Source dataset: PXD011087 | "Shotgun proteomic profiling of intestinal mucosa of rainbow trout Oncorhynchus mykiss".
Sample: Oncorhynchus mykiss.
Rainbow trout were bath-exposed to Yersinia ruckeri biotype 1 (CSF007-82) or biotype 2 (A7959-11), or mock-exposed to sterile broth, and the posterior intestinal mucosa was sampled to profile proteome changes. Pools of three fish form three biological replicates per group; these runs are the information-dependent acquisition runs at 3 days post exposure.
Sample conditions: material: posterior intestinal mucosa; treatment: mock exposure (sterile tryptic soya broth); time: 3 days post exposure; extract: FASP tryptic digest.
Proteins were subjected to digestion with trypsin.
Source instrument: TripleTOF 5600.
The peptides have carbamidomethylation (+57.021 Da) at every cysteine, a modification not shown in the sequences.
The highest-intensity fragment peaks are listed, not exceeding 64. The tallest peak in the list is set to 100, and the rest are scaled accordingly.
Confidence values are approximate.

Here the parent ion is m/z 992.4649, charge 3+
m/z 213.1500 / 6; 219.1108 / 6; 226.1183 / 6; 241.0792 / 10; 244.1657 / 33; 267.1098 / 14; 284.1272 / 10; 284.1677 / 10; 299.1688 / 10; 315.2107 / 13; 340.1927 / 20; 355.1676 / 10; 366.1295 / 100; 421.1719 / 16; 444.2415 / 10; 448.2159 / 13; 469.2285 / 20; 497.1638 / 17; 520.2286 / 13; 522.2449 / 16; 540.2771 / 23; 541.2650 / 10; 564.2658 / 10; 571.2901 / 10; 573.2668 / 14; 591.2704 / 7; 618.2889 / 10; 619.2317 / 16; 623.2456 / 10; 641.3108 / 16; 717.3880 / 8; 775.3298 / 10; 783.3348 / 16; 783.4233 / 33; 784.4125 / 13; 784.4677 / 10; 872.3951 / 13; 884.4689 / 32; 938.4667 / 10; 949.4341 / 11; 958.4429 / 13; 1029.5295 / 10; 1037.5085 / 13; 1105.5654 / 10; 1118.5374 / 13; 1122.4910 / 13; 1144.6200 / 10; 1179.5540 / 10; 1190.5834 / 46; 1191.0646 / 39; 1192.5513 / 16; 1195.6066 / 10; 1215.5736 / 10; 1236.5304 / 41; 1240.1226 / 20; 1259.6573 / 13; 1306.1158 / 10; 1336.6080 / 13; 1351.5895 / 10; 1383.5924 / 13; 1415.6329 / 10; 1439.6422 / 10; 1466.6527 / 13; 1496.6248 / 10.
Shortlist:
1) SDYMVGSYGPRPNEYDFLTPLEEAPK (0.90)
PTMs: none | Elemental formula: C134H195N31O44S | Monoisotopic mass: 2974.3695 Da | Explained intensity: 36% | Cleavages seen: 10 of 25 | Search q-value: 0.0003 | Measured neutral mass: 2974.373 Da
Assignments: 366.1295 = b3, 1190.5834 = y21++, 783.4233 = y7, 244.1657 = y2, 884.4689 = y8, 469.2285 = int PLEE, 1240.1226 = y22++, 497.1638 = b4, 619.2317 = int PNEYD, 1118.5374 = y19++, 1259.6573 = y11, 444.2415 = y4, 1144.6200 = y10